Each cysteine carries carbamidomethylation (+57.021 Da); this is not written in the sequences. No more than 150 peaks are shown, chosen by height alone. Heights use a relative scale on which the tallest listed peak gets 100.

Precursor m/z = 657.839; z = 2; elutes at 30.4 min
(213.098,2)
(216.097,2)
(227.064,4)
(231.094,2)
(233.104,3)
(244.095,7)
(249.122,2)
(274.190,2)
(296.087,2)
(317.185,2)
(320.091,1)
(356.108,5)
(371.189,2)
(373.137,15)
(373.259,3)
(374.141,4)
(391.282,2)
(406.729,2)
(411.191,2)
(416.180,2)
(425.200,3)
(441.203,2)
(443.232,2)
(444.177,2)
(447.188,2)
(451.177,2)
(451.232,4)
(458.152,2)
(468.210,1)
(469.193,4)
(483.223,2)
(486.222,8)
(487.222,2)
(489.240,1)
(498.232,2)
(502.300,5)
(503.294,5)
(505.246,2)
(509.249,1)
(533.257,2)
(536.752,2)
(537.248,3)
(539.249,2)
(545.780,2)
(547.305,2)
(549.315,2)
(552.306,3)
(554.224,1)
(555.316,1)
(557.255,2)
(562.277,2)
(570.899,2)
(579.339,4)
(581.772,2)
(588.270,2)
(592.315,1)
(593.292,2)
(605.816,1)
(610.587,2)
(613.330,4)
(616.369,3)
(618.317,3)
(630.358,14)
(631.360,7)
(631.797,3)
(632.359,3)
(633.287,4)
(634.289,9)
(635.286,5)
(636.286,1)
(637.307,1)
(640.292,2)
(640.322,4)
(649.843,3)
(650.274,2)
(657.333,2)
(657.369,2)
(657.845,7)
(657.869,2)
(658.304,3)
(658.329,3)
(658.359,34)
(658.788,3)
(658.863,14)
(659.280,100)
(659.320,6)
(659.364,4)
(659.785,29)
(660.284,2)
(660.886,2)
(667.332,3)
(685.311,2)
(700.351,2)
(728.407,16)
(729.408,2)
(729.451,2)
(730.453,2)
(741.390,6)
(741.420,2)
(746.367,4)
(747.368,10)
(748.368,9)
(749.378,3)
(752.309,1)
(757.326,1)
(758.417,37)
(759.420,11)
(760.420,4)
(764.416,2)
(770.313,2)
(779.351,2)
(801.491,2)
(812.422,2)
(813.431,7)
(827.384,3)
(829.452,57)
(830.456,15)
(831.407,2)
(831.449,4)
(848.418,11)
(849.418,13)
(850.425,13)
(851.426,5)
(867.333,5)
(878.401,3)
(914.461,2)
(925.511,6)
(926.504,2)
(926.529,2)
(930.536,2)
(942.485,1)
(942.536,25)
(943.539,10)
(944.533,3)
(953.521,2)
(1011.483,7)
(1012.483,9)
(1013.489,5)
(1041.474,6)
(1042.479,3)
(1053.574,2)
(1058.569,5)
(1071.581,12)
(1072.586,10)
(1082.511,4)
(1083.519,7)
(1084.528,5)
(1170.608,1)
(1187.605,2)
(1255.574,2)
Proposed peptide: DQELAQQEVVR
Confidence in the match: almost certain
PTMs: none
Elemental formula: C54H91N17O21
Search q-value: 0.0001
Residues the ladder does not order: D1-Q2, V10-R11
Marked peaks: y2 274.190; y3 373.259; y4 502.300; y5 630.358; y6 758.417; y7 829.452; y8 942.536; y9 1071.581; b2 244.095; b3 373.137; b4 486.222; b5 557.255; b6 685.311; b9 1041.474; y5-NH3 613.330; y6-NH3 741.390; y7-NH3 812.422; y8-NH3 925.511; y9-H2O 1053.574; b2-NH3 227.064; b3-NH3 356.108; b4-H2O 468.210; b4-NH3 469.193; b5-H2O 539.249; a2 216.097; a9 1013.489; b3 isotope 374.141; b4 isotope 487.222; y5 isotope 631.360; y5 2nd isotope 632.359; y6 isotope 759.420; y6 2nd isotope 760.420; y7 isotope 830.456; y8 isotope 943.539; b9 isotope 1042.479; y9 isotope 1072.586

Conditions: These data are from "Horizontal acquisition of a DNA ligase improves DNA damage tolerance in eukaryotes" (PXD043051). Sample organism: Adineta vaga. Conditions of this sample: material: whole animal soluble protein extract. Peptides were generated by digestion with trypsin. Run on timsTOF Pro.